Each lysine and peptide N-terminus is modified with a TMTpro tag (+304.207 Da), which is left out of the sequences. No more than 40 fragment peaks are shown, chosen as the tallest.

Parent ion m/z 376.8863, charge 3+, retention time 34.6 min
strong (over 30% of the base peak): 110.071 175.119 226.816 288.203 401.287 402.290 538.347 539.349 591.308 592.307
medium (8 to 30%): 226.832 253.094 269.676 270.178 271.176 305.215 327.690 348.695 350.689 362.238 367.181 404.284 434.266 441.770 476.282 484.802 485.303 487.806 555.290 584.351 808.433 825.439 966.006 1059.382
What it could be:
#1 GNDHLLR (prob. 0.99)
PTMs: only the fixed ones
Elemental formula: C42[13C]7H82N14[15N]2O14
Theoretical neutral mass: 1127.6372 Da
Precursor mass error: -0.1 ppm
Bonds covered: 6 of 6
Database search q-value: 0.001
What each peak is:
110.071,imm(H)
175.119,y1
401.287,y3
288.203,y2
591.308,b3
538.347,y4
305.215,intact tag
476.282,b2
362.238,b1
253.094,DH internal
269.676,y4++
271.176,y2-NH3

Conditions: The digesting enzyme was trypsin. What were the spectra measured on? Orbitrap Fusion Lumos.